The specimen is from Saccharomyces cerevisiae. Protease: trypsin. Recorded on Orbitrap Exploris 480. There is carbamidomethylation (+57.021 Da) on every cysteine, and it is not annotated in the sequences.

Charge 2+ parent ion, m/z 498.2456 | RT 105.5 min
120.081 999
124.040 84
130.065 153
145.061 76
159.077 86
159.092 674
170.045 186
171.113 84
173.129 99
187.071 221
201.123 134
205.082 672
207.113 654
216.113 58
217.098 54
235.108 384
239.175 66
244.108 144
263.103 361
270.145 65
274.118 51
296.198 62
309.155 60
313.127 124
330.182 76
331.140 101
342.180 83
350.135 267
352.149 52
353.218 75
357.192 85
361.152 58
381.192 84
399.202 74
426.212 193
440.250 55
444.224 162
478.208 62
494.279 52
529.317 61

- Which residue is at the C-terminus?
  Alanine (A).

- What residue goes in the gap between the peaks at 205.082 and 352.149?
  The spacing of 147.067 matches phenylalanine (F), whose residue mass is 147.068.

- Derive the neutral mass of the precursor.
  Subtract 1.00728 from the m/z and multiply the result by 2: 994.477 Da.

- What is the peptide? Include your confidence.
  LGWSLSFDA, probability 99%

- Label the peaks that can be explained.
  F immonium 120.081 | W immonium 159.092 | b2 171.113 | int(SL-CO) 173.129 | y2-H2O 187.071 | int(SL) 201.123 | y2 205.082 | int(SF-CO) 207.113 | int(GW-CO) 216.113 | int(SF-H2O) 217.098 | int(SF) 235.108 | int(GW) 244.108 | int(FD) 263.103 | int(WS) 274.118 | int(GWS-H2O) 313.127 | int(GWS) 331.140 | int(SFD) 350.135 | y3 352.149 | b3 357.192 | b4-H2O 426.212 | b4 444.224

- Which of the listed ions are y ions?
  y2 and y3.

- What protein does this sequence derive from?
  Non-selective voltage-gated ion channel 1 (POR1, P04840), residues 275 to 283.

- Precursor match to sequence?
  The calculated value is m/z 498.2453, and the resulting error is +0.7 ppm.